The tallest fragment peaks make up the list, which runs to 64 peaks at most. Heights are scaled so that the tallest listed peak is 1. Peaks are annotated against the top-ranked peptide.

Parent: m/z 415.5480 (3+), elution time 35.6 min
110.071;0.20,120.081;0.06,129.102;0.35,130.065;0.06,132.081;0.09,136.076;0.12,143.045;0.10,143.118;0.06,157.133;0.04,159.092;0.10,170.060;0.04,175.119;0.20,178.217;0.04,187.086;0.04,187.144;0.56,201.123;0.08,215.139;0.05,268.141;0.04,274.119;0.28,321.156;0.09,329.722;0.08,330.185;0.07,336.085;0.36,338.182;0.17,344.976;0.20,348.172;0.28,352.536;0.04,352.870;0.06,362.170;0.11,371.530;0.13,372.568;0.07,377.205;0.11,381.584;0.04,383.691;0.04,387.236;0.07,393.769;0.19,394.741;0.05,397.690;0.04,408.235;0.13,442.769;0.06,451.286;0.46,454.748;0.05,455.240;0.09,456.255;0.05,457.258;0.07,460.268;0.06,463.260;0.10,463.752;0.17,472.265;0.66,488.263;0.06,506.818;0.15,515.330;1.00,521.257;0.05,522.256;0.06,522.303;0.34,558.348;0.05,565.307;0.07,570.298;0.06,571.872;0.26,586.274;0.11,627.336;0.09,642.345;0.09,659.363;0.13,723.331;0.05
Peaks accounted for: y(1) at 175.119, y(2) at 338.182, y(4) at 522.303, y(5) at 659.363, y(5)(2+) at 330.185, y(6)(2+) at 408.235, y(7)(2+) at 472.265, y(8)(2+) at 565.307, y(8)(3+) at 377.205, b(4) at 586.274, b(5) at 723.331, b(5)(2+) at 362.170, b(6)(2+) at 397.690, y(2)-NH3 at 321.156, y(7)-NH3(2+) at 463.752, a(2) at 274.119, immonium H at 110.071, immonium Y at 136.076, immonium W at 159.092
Proposed peptides:
* DWQRHAIYR, confident, 99%
Mods: none
Mass error: +0.9 ppm
Explained intensity: 34%
Bonds covered: 8 of 8
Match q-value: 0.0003
Protein match: E3 ubiquitin-protein ligase Itchy homolog (ITCH, Q96J02)
Taxon: Homo sapiens
Neutral mass: 1243.622 Da
Residues the ladder does not order: none

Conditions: Sample: Homo sapiens. The sample: extract: HLA-I bound peptides (immunoprecipitation). Protease: none. Recorded with HCD fragmentation (instrument: Orbitrap Fusion Lumos).